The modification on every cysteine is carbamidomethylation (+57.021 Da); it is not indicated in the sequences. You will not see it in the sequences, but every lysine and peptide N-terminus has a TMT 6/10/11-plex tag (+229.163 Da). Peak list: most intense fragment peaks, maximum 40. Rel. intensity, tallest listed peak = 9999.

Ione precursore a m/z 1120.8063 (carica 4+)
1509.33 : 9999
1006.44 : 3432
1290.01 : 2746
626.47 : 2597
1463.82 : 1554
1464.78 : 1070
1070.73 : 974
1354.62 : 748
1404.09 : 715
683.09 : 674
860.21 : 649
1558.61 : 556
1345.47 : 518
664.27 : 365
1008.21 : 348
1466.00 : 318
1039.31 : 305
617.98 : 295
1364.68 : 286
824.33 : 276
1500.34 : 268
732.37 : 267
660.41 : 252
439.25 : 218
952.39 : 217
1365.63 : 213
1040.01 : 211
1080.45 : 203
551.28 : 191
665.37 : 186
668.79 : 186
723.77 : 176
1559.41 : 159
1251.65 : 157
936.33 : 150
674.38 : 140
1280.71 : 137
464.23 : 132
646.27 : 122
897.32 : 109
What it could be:
1. YASICQQNGLVPIVEPEVLPDGDHDLEHCQ[-17.0265]YVSEK, 25%
Fragment matches:
* 464.23 = b2
* 551.28 = b3
* 626.47 = b9 2+
* 664.27 = b4
* 665.37 = b4 M+1
* 732.37 = b11 2+
* 824.33 = b5
* 952.39 = b6
* 1006.44 = y24 3+
* 1070.73 = y16 2+
* 1080.45 = b7
* 1290.01 = y20 2+
* 1345.47 = y21-H2O 2+
* 1354.62 = y21 2+
* 1364.68 = b10
* 1365.63 = b10 M+1
* 1404.09 = y22 2+
* 1463.82 = b11
* 1464.78 = b11 M+1
* 1500.34 = y24-H2O 2+
* 1509.33 = y24 2+
* 1558.61 = y25 2+

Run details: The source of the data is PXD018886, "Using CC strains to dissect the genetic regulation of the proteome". Sample: Mus musculus. Sample conditions: material: liver; strain: Collaborative Cross inbred strains (mixed); mixed: 10 Collaborative Cross mice of both sexes plus pooled reference channel. Digestion enzyme: trypsin. MS/MS on Orbitrap Fusion Lumos, fragmentation by CID. MS2 resolution: low (0.5 m/z tolerance).